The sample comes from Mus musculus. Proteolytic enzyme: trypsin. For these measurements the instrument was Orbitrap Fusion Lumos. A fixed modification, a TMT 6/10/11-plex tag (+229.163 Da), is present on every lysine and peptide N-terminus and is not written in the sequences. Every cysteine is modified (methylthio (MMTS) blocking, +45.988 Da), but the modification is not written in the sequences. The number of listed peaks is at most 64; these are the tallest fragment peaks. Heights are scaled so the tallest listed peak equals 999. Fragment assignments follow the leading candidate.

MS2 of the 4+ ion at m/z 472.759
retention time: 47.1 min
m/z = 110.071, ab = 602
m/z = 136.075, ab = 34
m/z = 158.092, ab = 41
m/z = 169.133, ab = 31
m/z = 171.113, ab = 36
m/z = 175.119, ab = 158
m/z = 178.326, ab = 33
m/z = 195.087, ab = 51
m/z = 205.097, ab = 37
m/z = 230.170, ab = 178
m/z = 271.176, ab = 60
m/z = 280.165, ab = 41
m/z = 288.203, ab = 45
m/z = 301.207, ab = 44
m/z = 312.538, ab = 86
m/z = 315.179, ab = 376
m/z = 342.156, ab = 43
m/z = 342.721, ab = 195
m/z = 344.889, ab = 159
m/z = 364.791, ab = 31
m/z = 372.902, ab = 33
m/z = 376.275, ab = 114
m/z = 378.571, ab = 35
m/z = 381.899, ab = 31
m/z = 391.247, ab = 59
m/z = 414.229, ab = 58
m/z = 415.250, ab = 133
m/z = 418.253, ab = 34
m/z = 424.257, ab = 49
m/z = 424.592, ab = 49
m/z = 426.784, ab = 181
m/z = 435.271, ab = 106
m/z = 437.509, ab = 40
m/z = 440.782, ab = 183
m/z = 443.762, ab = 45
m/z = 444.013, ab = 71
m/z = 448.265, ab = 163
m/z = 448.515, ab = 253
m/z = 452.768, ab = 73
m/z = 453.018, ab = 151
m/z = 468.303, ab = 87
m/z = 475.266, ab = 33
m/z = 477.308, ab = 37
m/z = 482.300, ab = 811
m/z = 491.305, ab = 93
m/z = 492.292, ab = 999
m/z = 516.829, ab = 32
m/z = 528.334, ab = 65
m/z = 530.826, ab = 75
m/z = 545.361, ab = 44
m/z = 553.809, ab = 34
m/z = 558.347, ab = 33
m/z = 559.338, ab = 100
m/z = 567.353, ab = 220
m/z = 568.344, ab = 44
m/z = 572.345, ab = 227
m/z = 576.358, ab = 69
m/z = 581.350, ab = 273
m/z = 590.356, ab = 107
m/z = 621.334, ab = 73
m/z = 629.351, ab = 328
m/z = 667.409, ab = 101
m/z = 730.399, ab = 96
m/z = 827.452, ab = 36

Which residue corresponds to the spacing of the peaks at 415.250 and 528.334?
Peak-to-peak difference 113.084; matches leucine or isoleucine (L/I), residue mass 113.084.

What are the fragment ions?
y4 (492.292), b7-H3PO4^2 (482.300), imm. H (110.071), y5^2 (315.179), y5 (629.351), b9-H3PO4^2 (581.350), precursor-H3PO4^4 13C (448.515), b4^2 (342.721), b6^2 (440.782), whole tag (230.170), precursor-H3PO4^4 (448.265), y1 (175.119), b2 (415.250), y3 (435.271), b4-NH3 (667.409), y6 (730.399), b8-H3PO4^2 (530.826), b9-H2O^2 (621.334), b3 (528.334), y2-NH3 (271.176), b5^2 (391.247), y7^2 (414.229), int HG (195.087), y2 (288.203), b1 (301.207), int HGF (342.156), y1-NH3 (158.092), int GF (205.097), y7 (827.452), y10-H3PO4^2 (553.809), y4-NH3 (475.266)

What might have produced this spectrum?
ANLRPVT[Phospho]PTHGFLR
ID confidence: 99%
Other possibilities: n/a

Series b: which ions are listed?
b1, b2, b3, b4, b5 and b6.

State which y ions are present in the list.
y1, y2, y3, y4, y5, y6 and y7.